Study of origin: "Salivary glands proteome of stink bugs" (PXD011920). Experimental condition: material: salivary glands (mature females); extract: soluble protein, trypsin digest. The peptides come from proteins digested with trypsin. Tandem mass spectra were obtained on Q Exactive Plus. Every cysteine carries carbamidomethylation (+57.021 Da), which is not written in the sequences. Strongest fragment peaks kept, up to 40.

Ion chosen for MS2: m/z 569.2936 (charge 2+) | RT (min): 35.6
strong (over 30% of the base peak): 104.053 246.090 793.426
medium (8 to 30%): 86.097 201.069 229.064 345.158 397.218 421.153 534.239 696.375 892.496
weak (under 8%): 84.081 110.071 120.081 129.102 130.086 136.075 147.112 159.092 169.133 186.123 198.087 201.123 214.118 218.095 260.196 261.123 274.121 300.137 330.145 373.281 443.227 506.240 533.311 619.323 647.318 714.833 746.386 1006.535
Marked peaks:
84.081	immonium K-NH3
86.097	immonium L/I
104.053	immonium M
129.102	y1-H2O
130.086	y1-NH3
136.075	immonium Y
147.112	y1
186.123	NV-CO internal
214.118	NV internal
218.095	a2
229.064	b2-NH3
246.090	b2
260.196	y2
261.123	PY internal
274.121	CI internal
345.158	b3
373.281	y3
397.218	y6^2
421.153	PYC internal
533.311	y4
534.239	PYCI internal
647.318	PYCII internal
696.375	y5
793.426	y6
892.496	y7
1006.535	y8
Best candidate: MNVPYCIIK
Chance of being right: 99%
Alternative assignments: none in contention
Elemental formula: C51H84N12O13S2 | Calculated monoisotopic mass: 1136.5722 Da | Precursor mass error: +0.4 ppm | Bond coverage: 8 of 8 | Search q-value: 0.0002 | Neutral mass: 1136.573 Da | Order not fixed by the main ion series: none